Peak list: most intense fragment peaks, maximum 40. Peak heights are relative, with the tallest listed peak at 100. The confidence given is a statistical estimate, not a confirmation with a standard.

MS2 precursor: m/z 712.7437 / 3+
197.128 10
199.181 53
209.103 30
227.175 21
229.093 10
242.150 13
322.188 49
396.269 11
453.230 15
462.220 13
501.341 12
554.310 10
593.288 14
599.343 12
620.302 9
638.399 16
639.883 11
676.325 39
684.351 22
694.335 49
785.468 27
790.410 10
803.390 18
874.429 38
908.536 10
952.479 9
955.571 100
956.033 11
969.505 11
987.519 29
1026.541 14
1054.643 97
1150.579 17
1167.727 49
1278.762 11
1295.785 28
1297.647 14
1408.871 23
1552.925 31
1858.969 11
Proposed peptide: ILNNEGSLQIVGLFHVAAIK - almost certain
Chemical formula: C98H162N26O27 | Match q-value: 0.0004 | From protein: Nucleoporin NUP159 (NUP159, P40477) | Organism: Saccharomyces cerevisiae | Peptide ends: one end was not made by the enzyme
Peak identities: 955.571 is y9, 1054.643 is y10, 199.181 is a2, 1167.727 is y11, 1552.925 is y15, 1295.785 is y12, 785.468 is y7, 1408.871 is y13, 227.175 is b2, 638.399 is y6, 242.150 is LQ internal, 501.341 is y5, 599.343 is y17^3, 639.883 is y12-NH3^2, 1278.762 is y12-NH3, 969.505 is b9, 229.093 is NN internal, 952.479 is b9-NH3

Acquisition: This one is from Saccharomyces cerevisiae. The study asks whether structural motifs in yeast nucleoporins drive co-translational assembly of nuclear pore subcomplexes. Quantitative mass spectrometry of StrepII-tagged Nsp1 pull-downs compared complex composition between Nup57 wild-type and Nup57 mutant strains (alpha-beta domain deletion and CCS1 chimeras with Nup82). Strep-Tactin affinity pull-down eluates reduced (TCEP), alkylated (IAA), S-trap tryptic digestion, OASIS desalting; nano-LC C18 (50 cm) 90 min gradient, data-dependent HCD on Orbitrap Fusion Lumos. Sample conditions: material: affinity pull-down eluate. Enzyme used for proteolysis: trypsin. The mass spectrometer was Orbitrap Fusion Lumos. Fragments with a clear isotope pattern were recalculated as singly charged ions.